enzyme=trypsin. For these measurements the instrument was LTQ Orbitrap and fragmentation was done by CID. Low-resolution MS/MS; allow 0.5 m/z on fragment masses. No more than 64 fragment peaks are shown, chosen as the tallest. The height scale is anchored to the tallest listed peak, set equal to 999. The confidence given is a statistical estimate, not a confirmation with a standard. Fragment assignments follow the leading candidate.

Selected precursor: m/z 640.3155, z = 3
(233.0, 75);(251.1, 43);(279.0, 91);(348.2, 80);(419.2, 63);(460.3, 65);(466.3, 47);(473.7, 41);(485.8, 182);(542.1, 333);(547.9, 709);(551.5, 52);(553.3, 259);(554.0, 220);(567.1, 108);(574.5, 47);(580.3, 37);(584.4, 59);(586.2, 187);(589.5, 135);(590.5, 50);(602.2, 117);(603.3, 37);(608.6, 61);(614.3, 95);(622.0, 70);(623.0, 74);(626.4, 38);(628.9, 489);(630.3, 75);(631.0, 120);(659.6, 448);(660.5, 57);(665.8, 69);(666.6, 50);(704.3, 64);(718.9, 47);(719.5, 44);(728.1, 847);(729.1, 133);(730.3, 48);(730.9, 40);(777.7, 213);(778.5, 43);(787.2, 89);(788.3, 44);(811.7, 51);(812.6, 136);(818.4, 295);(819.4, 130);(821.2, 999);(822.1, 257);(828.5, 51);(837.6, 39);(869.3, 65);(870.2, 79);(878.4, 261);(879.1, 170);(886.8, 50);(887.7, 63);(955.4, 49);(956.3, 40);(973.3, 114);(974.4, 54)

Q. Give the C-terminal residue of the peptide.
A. K (lysine).

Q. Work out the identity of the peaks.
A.
a2	251.1
b2	279.0
y4	460.3
y8++	473.7
y12+++	485.8
y14+++	547.9
y9++	567.1
y5	589.5
y5 13C	590.5
b5	602.2
b5 13C	603.3
y10++	631.0
y11++	659.6
b11++	665.8
y6	704.3
y12++	728.1
y13++ or b13-H2O++	777.7
b7	787.2
b7 13C	788.3
y7	818.4
y7 13C	819.4
y14++	821.2
b8-H2O	955.4
b8	973.3
b8 13C	974.4

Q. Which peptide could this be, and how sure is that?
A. YDSVHGQWKNDELTVK 99%

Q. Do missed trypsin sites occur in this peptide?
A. 1, namely after K9.

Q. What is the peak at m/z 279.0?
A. The ion at m/z 279.0 is b2, corresponding to the first 2 residues (YD), charge 1+.

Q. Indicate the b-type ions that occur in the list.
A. b2, b5, b7, b8 and b11.